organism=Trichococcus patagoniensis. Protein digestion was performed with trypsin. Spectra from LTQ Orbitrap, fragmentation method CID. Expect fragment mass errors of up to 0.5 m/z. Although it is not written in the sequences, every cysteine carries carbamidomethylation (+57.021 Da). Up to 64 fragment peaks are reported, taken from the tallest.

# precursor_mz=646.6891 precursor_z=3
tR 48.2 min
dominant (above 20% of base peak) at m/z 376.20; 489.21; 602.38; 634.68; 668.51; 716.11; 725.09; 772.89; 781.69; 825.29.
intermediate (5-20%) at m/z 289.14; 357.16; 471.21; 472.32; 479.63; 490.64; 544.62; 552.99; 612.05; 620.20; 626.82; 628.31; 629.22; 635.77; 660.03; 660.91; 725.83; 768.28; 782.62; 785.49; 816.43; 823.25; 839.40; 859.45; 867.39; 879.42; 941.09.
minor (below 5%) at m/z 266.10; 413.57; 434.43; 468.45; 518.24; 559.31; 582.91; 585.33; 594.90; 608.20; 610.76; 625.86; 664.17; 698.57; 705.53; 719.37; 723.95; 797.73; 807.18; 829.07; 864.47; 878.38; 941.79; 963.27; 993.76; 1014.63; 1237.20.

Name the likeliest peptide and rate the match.
QHIYDPLIDQLLLSNR
P(correct): 99%
Lower-ranked matches: n/a

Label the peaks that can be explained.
{"266.10": "b2", "289.14": "y2", "376.20": "y3", "489.21": "y4", "585.33": "y5-17", "602.38": "y5", "612.05": "b10^2+", "660.03": "b11-18^2+", "668.51": "b11^2+", "725.09": "b12^2+", "772.89": "b13-18^2+", "781.69": "b13^2+", "816.43": "b14-18^2+", "825.29": "b14^2+", "839.40": "a7", "867.39": "b7"}

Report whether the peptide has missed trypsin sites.
Missed cleavages: none.

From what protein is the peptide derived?
Glutamate--tRNA ligase (gltX, A0A2T5IJI4), residues 89 to 104.

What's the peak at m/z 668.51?
m/z 668.51 is due to b11^2+, that is, the first 11 residues (QHIYDPLIDQL), charge 2+.

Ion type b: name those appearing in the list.
b2, b7, b10, b11, b12, b13 and b14.